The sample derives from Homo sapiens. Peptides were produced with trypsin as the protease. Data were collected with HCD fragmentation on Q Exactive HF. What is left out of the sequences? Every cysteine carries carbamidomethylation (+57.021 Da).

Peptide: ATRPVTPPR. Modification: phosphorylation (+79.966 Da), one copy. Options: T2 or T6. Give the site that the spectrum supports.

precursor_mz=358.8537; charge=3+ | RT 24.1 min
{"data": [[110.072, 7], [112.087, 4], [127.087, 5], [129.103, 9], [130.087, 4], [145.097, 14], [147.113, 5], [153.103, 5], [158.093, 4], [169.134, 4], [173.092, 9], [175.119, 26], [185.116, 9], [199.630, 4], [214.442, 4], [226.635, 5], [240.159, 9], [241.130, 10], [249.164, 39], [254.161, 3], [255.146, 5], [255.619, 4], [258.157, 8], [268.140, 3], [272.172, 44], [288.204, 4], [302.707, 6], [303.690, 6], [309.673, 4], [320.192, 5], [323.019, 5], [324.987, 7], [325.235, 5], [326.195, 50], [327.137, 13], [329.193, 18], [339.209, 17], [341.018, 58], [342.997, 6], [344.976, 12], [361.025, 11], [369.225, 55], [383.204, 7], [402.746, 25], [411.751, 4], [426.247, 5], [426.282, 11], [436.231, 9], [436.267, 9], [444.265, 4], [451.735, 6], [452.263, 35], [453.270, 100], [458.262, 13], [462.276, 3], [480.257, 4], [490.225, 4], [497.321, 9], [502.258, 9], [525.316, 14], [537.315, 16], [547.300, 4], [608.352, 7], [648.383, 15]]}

Assigned site T6: ATRPVT[Phospho]PPR. The site that agrees with b2 at 173.092, b3 at 329.193 and b5 at 525.316 is T6 and not T2.

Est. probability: 99%
Fragment annotation: 175.119 [y1 +R], 272.172 [y2 +P], 369.225 [y3 +P], 185.116 [y3²⁺], 451.735 [y7²⁺], 502.258 [y8²⁺ +T], 173.092 [b2 +AT], 329.193 [b3 +R], 426.247 [b4 +P], 525.316 [b5 +V], 158.093 [y1-NH3], 254.161 [y2-H2O], 255.146 [y2-NH3], 452.263 [y4-H3PO4], 226.635 [y4-H3PO4²⁺], 648.383 [y6-H3PO4], 402.746 [y7-H3PO4²⁺], 453.270 [y8-H3PO4²⁺], 608.352 [b6-H3PO4], 145.097 [a2], 497.321 [a5], 326.195 [precursor-H3PO4³⁺], 258.157 [int TR], 112.087 [imm. R-NH3]